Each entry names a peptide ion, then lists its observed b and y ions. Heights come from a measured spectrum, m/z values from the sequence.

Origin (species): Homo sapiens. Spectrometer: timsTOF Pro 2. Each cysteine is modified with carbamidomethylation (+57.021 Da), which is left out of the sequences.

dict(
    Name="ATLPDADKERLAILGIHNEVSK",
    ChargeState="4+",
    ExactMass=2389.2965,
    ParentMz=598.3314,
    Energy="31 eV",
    peaks=[(234.145, 0.599, "y2"), (286.176, 0.610, "b3"), (333.213, 0.401, "y3"), (357.182, 0.742, "y6++"), (413.725, 0.450, "y7++"), (442.235, 0.472, "y8++"), (498.256, 0.995, "b5"), (498.777, 0.060, "y9++"), (549.283, 0.533, "b10++"), (555.319, 0.478, "y10++"), (576.299, 1.000, "y5"), (697.886, 0.857, "b13++"), (713.358, 0.593, "y6"), (782.938, 0.681, "b15++"), (826.442, 0.439, "y7"), (839.480, 0.302, "b16++"), (853.999, 0.852, "y15++"), (883.463, 0.511, "y8"), (911.513, 0.549, "y16++"), (941.457, 0.401, "b9"), (947.031, 0.654, "y17++"), (965.031, 0.055, "b18++"), (996.547, 0.681, "y9"), (1004.545, 0.687, "y18++"), (1053.071, 0.571, "y19++"), (1109.613, 0.368, "y20++"), (1109.631, 0.242, "y10"), (1180.668, 0.417, "y11"), (1293.753, 0.055, "y12"), (1394.764, 0.121, "b13")]
)

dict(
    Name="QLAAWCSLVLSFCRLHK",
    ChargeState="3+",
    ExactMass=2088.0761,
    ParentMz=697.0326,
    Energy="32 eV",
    peaks=[(313.187, 0.270, "b3"), (384.224, 0.402, "b4"), (530.790, 0.661, "y8++"), (636.866, 0.448, "y10++"), (680.382, 1.000, "y11++"), (713.388, 0.425, "y5"), (760.397, 0.718, "y12++"), (853.437, 0.644, "y13++"), (860.456, 0.558, "y6"), (888.955, 0.552, "y14++"), (924.474, 0.512, "y15++"), (947.488, 0.362, "y7"), (981.016, 0.638, "y16++"), (1060.572, 0.535, "y8"), (1159.641, 0.224, "y9")]
)

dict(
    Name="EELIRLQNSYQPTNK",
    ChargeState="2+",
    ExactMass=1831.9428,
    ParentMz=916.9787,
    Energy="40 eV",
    peaks=[(372.177, 1.000, "b3"), (459.256, 0.756, "y4"), (485.261, 0.471, "b4"), (882.504, 0.455, "b7"), (951.453, 0.195, "y8"), (996.547, 0.650, "b8"), (1348.697, 0.187, "y11"), (1374.701, 0.984, "b11"), (1572.802, 0.342, "b13")]
)

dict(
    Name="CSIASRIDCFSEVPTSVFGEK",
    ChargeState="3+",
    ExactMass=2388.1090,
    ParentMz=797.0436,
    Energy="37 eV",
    peaks=[(432.727, 0.555, "y8++"), (480.245, 0.511, "y4"), (482.261, 0.703, "y9++"), (532.237, 0.511, "b9++"), (579.314, 0.450, "y5"), (605.771, 0.544, "b10++"), (649.287, 0.912, "b11++"), (666.346, 0.456, "y6"), (675.324, 0.302, "b6"), (713.808, 0.593, "b12++"), (743.848, 0.517, "y13++"), (763.342, 0.483, "b13++"), (767.393, 0.220, "y7"), (788.408, 0.802, "b7"), (857.903, 0.319, "y15++"), (864.446, 1.000, "y8"), (903.435, 0.549, "b8"), (963.515, 0.544, "y9"), (979.470, 0.368, "y17++"), (1014.988, 0.242, "y18++"), (1063.466, 0.352, "b9"), (1092.557, 0.434, "y10"), (1179.589, 0.291, "y11"), (1210.534, 0.368, "b10"), (1297.566, 0.132, "b11"), (1326.658, 0.209, "y12"), (1426.609, 0.291, "b12")]
)

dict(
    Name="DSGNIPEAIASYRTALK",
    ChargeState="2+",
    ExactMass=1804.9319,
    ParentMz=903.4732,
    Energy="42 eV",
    peaks=[(374.131, 0.393, "b4"), (487.215, 0.753, "b5"), (588.383, 0.393, "y5"), (784.347, 0.400, "b8"), (897.431, 0.487, "b9"), (909.515, 1.000, "y8"), (1022.599, 0.606, "y9"), (1093.636, 0.400, "y10"), (1319.732, 0.547, "y12"), (1374.665, 0.453, "b13"), (1475.713, 0.407, "b14"), (1690.912, 0.060, "y16")]
)

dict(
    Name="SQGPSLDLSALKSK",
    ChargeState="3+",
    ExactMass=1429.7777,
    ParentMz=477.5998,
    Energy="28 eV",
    peaks=[(216.098, 0.382, "b2"), (234.145, 0.586, "y2"), (317.200, 0.764, "y6++"), (362.240, 0.354, "y3"), (431.256, 0.527, "y8++"), (457.204, 0.414, "b5"), (475.324, 0.682, "y4"), (531.314, 0.482, "y10++"), (546.361, 0.459, "y5"), (579.840, 0.768, "y11++"), (608.351, 1.000, "y12++"), (633.393, 0.382, "y6"), (672.380, 0.345, "y13++"), (685.315, 0.191, "b7"), (746.477, 0.364, "y7"), (861.504, 0.282, "y8"), (885.431, 0.118, "b9"), (974.588, 0.391, "y9"), (1061.620, 0.563, "y10"), (1069.552, 0.273, "b11")]
)

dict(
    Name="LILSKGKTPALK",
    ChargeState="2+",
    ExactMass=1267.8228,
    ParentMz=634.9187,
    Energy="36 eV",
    peaks=[(227.175, 0.681, "b2"), (657.429, 1.000, "y6"), (714.451, 0.824, "y7"), (841.551, 0.857, "b8"), (842.546, 0.813, "y8"), (929.578, 0.978, "y9"), (1042.662, 0.494, "y10")]
)

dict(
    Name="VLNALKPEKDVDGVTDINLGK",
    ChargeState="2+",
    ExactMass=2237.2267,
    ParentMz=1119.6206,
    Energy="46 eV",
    peaks=[(639.419, 1.000, "b6"), (865.514, 0.911, "b8"), (916.510, 0.248, "y9"), (1108.636, 0.475, "b10"), (1245.632, 0.594, "y12")]
)

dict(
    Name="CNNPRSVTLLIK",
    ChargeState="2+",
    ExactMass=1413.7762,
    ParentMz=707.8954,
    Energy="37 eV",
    peaks=[(260.197, 1.000, "y2"), (373.281, 0.509, "y3"), (486.365, 0.291, "y4"), (828.378, 0.218, "b7"), (929.426, 0.442, "b8"), (1026.667, 0.436, "y9"), (1042.510, 0.503, "b9"), (1155.594, 0.370, "b10"), (1268.678, 0.170, "b11")]
)

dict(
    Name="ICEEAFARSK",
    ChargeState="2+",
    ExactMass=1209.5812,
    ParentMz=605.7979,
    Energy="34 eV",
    peaks=[(274.122, 0.742, "b2"), (390.246, 0.425, "y3"), (403.165, 0.989, "b3"), (461.283, 0.323, "y4"), (532.207, 0.409, "b4"), (603.244, 0.575, "b5"), (608.352, 0.333, "y5"), (679.389, 0.930, "y6"), (750.313, 0.253, "b6"), (808.431, 0.693, "y7"), (937.474, 1.000, "y8"), (977.451, 0.231, "b8"), (1064.483, 0.306, "b9"), (1097.504, 0.479, "y9")]
)